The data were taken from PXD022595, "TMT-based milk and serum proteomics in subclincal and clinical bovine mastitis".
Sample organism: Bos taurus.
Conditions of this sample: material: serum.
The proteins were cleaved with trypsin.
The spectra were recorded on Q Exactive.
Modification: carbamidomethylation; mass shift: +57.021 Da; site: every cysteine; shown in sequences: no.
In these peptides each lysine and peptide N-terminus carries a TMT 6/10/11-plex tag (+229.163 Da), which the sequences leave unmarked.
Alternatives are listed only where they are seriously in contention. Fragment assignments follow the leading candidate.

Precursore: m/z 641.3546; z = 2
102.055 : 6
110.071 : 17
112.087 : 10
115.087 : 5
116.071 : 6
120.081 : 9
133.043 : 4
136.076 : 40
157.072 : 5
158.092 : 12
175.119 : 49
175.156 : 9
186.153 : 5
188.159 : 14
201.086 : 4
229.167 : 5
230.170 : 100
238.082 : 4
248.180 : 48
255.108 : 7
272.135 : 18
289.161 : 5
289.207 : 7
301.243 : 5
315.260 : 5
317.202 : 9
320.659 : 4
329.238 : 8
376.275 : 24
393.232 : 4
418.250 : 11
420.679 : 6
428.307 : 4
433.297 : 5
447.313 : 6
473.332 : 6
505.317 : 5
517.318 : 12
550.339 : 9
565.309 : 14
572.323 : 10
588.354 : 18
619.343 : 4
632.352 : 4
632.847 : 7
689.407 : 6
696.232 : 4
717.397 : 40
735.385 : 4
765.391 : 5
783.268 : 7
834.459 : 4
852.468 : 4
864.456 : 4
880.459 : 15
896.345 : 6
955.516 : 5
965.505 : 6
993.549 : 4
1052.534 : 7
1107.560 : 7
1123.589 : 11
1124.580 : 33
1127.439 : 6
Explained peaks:
y1	175.119
y2	289.161
y4	565.309
y6	765.391
y7	864.456
y8	965.505
b1	317.202
b2	418.250
b3	517.318
b4	588.354
b5	717.397
b6	880.459
b7	993.549
y1-NH3	158.092
y2-NH3	272.135
a1	289.207
a5	689.407
a6	852.468
precursor-H2O²⁺	632.352
E immonium	102.055
R-NH3 immonium	112.087
Y immonium	136.076
intact tag	230.170
Suggested sequence: STVAEYLNR [confident]
Elemental formula: C53[13C]4H93N14[15N]O18; Precursor mass error: +1.5 ppm; Explained intensity: 53%; Bond coverage: 8 of 8; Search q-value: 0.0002; Neutral mass: 1280.695 Da; Order not fixed by the main ion series: none